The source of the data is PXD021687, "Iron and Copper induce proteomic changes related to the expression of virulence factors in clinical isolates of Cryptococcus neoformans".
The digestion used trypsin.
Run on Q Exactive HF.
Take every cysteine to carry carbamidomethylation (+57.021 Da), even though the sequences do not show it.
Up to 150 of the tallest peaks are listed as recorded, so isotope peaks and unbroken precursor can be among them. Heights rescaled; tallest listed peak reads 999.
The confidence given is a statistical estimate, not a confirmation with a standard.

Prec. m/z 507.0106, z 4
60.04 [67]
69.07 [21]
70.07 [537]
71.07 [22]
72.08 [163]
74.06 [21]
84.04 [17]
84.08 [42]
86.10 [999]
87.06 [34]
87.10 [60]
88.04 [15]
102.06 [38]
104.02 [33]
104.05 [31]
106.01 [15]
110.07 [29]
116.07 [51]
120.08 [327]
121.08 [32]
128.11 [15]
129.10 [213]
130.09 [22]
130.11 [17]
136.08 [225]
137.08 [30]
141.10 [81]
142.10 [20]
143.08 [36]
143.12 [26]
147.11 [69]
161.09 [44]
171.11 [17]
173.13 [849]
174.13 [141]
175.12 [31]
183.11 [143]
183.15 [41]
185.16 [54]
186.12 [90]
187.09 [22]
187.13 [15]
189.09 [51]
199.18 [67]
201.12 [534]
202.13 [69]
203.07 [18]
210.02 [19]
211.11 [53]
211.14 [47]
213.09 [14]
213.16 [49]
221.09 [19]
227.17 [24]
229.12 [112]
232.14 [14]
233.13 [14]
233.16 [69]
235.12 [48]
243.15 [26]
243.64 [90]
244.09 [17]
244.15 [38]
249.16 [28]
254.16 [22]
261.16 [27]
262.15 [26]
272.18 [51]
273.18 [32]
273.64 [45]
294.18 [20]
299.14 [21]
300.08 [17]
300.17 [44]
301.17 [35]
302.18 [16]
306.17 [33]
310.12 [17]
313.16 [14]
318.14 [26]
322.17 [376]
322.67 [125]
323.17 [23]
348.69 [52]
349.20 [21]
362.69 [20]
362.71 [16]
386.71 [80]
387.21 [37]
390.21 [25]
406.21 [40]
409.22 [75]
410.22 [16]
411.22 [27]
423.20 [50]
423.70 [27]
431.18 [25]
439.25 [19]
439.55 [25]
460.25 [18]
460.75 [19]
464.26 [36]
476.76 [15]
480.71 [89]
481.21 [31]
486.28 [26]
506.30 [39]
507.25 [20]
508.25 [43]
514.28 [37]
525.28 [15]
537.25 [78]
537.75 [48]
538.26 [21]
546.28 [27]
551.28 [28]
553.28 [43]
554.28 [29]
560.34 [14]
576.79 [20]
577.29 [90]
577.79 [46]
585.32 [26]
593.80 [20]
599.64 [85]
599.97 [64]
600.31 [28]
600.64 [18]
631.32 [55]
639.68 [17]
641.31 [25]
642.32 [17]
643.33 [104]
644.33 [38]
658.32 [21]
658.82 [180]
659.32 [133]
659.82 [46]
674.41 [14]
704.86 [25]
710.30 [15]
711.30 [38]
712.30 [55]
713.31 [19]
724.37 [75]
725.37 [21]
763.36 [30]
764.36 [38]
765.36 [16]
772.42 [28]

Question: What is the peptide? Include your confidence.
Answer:
* EVPRPYPLIDSDPHFSR - 0.99

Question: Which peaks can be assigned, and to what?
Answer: 86.10 = imm. L/I | 70.07 = imm. P | 201.12 = a2 | 322.17 = y5(2+) | 120.08 = imm. F | 136.08 = imm. Y | 72.08 = imm. V | 322.67 = y5(2+) M+1 | 229.12 = b2 | 643.33 = y5 | 480.71 = y8(2+) | 599.64 = y15(3+) | 537.25 = y9(2+) | 409.22 = y3 | 724.37 = b6-H2O | 202.13 = a2 M+1 | 60.04 = imm. S | 199.18 = internal LI-CO | 599.97 = y15(3+) M+1 | 87.10 = imm. L/I M+1 | 211.11 = b2-H2O | 423.20 = y7(2+) | 537.75 = y9(2+) M+1 | 235.12 = internal PH | 211.14 = internal PL | 273.64 = y4(2+) | 183.15 = internal PL-CO | 102.06 = a1 | 644.33 = y5 M+1 | 514.28 = internal PRPY | 464.26 = b4-H2O | 121.08 = imm. F M+1 | 175.12 = y1 | 481.21 = y8(2+) M+1 | 137.08 = imm. Y M+1 | 110.07 = imm. H | 600.31 = y15(3+) M+2 | 423.70 = y7(2+) M+1 | 546.28 = y4 | 411.22 = b7-H2O(2+) | 262.15 = y2 | 641.31 = internal PLIDSD | 431.18 = internal IDSD | 227.17 = internal LI | 323.17 = y5(2+) M+2 | 71.07 = imm. P M+1 | 254.16 = internal PR | 725.37 = b6-H2O M+1 | 538.26 = y9(2+) M+2 | 362.69 = b6-H2O(2+) | 593.80 = y10(2+) | 439.25 = internal PLID | 600.64 = y15(3+) M+3 | 203.07 = internal DS | 642.32 = internal PLIDSD M+1 | 84.04 = imm. E-H2O | 410.22 = y3 M+1 | 88.04 = imm. D | 476.76 = b8(2+) | 233.13 = b4-NH3(2+) | 313.16 = y5-H2O(2+) | 213.09 = internal DP

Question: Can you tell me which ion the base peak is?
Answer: That peak, m/z 86.10, is imm. L/I: the immonium ion of leucine or isoleucine.

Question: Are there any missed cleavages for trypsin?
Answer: It has none.

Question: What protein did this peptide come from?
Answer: Uncharacterized protein (CNAG_03544, J9VVX0), residues 5 to 21.

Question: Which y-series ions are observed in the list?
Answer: y1, y2, y3, y4, y5, y7, y8, y9, y10 and y15.